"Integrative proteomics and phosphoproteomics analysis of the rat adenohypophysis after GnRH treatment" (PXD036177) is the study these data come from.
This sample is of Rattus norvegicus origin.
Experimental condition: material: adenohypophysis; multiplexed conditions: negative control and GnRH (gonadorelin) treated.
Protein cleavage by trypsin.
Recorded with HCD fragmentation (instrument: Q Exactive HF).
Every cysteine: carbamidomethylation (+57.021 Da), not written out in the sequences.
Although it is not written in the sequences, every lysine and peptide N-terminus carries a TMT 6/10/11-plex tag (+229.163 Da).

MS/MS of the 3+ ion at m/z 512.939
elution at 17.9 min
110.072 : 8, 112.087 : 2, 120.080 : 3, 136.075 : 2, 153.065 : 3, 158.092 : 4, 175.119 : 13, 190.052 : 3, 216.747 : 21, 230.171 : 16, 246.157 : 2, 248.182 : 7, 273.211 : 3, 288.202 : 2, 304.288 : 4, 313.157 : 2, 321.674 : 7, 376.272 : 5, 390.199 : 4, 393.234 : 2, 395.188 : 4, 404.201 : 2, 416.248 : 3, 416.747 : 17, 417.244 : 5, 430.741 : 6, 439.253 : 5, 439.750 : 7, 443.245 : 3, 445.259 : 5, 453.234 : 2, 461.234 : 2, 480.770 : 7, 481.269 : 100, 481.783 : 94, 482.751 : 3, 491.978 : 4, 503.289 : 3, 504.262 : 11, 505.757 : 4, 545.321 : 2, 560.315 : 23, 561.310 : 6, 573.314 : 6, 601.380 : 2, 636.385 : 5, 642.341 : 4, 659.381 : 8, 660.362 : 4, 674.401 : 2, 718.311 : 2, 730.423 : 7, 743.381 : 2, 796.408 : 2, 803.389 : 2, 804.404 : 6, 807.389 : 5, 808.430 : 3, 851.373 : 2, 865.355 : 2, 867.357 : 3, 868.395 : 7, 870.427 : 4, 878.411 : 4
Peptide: SQQSM[+15.9949]AVGSLGAR [high, 99%]
Molecular formula: C59[13C]4H110N19[15N]O22S; Theoretical neutral mass: 1535.7929 Da; Protein match: Tyrosine-protein phosphatase non-receptor type 9 (Ptpn9, Q641Z2); Organism: Rattus norvegicus; Observed mass: 1535.795 Da; Order not fixed by the main ion series: S1-Q2, S9-G11
Peak labels: y(1) +R (175.119), y(2) +A (246.157), y(5) +SLG (503.289), y(6) +G (560.315), y(7) +V (659.381), y(8) +A (730.423), y(10)++ +SM[+15.9949] (482.751), b(2) +SQ (445.259), b(3) +Q (573.314), b(4) +S (660.362), b(5) +M[+15.9949] (807.389), b(6) +A (878.411), y(1)-NH3 (158.092), b(4)-H2O (642.341), a(3) (545.321), R-NH3 immonium (112.087), tag ion (230.171)